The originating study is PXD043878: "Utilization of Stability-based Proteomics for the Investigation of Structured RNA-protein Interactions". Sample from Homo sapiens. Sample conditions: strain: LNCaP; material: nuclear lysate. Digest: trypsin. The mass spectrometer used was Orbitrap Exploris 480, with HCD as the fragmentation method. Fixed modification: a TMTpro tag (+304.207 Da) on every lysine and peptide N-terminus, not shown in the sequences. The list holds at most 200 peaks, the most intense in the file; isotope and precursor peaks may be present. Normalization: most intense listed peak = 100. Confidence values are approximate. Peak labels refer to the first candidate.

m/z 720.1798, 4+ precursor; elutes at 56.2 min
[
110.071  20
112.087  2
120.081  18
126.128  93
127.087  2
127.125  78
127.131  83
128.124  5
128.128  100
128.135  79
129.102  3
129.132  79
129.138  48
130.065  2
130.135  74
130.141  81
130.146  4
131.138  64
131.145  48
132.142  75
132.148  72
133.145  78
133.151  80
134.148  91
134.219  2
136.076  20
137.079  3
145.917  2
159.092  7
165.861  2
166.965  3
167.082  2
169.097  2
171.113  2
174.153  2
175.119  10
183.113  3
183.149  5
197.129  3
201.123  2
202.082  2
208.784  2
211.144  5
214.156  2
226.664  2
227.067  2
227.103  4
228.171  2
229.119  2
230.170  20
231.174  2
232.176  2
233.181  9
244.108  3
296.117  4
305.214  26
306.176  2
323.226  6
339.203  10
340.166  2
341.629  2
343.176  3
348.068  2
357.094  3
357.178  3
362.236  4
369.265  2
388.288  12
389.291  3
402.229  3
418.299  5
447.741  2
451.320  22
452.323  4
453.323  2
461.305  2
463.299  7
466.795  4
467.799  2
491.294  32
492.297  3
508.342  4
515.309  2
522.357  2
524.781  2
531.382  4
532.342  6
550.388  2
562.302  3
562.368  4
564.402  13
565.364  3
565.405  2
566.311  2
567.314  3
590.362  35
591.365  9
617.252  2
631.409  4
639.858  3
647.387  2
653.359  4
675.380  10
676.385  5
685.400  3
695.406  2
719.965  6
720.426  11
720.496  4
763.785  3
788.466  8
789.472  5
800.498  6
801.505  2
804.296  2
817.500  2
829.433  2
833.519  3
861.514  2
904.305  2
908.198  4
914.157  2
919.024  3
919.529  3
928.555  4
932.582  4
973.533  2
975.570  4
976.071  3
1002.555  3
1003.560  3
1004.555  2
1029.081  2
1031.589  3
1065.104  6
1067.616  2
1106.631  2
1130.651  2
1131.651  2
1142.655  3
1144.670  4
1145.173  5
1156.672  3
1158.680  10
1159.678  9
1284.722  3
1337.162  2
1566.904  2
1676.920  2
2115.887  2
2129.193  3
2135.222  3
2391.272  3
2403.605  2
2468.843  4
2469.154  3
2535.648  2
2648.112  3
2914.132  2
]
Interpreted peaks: 128.13 tag reporter, 126.13 tag reporter, 134.15 tag reporter, 127.13 tag reporter, 130.14 tag reporter, 133.15 tag reporter, 128.14 tag reporter, 129.13 tag reporter, 127.13 tag reporter, 133.15 tag reporter, 132.14 tag reporter, 130.14 tag reporter, 132.15 tag reporter, 131.14 tag reporter, 129.14 tag reporter, 131.15 tag reporter, 590.36 b2, 491.29 b1, 305.21 cleaved tag, 451.32 y1, 339.20 internal-PLQ, 1158.68 y7, 1159.68 y7 isotope, 591.37 b2 isotope, 463.30 a1, 159.09 imm. W, 800.50 b4, 1145.17 y14^2+ isotope, 128.12 tag reporter, 130.15 tag reporter, 975.57 y11^2+, 562.37 a2, 466.80 y5^2+, 1144.67 y14^2+, 928.56 b5, 452.32 y1 isotope, 932.58 y5, 919.02 y10^2+, 492.30 b1 isotope, 919.53 y10^2+ isotope, 833.52 y4, 357.18 internal-QID, 567.31 internal-PLQID, 1156.67 b7, 976.07 y11^2+ isotope, 861.51 y9^2+, 801.51 b4 isotope, 112.09 imm. R-NH3, 453.32 y1 2nd isotope
Peptide matches:
1) WVPLQIDMKPEVPREK | 99%
Modified residues: only the fixed ones | Theoretical neutral mass: 2876.6768 Da | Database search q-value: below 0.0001 | Source protein: La-related protein 1 (LARP1, Q6PKG0) | Location: 252-267 | Stretches of unproven order: P3-L4, M8-K9, P10-E11, P13-E15